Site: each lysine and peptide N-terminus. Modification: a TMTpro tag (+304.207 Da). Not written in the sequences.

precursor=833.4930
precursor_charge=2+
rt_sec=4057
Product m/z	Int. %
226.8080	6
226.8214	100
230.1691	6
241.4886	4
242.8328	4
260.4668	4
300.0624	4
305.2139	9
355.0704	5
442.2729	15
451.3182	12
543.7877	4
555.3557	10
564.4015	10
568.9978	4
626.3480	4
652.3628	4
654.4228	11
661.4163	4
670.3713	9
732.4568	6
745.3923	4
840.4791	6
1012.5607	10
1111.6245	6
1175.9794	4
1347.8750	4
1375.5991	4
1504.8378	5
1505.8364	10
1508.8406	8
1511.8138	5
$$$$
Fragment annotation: 305.2139 whole tag; 442.2729 b_1; 451.3182 y_1; 555.3557 b_2; 564.4015 y_2; 654.4228 b_3; 661.4163 y_3-H2O; 840.4791 b_5; 1012.5607 y_6; 1111.6245 y_7
Possible identities:
* HLVGEFDLK (99%)
Modifications: only the fixed ones
Chemical formula: C65[13C]14H126N14[15N]4O20
Calculated mass: 1664.9747 Da
Explained intensity: 31%
Cleavages seen: 6 of 8
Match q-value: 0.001
Protein's organism: Bdellovibrio bacteriovorus
Order not fixed by the main ion series: G4-E5, F6-D7

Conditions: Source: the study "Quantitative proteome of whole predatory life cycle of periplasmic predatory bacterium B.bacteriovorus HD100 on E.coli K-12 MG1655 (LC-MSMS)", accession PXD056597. Taxonomy: Bdellovibrio bacteriovorus HD100. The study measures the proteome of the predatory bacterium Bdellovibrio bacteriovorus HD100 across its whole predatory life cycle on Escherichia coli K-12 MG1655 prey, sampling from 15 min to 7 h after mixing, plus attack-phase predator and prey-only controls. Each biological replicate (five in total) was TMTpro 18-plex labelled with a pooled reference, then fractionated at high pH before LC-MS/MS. The sample: strain: HD100 and K-12 MG1655; material: cell pellet; genotype: wild type; medium: Ca/HEPES buffer. Enzyme used for proteolysis: trypsin. Mass spectrometer used: Orbitrap Fusion Lumos.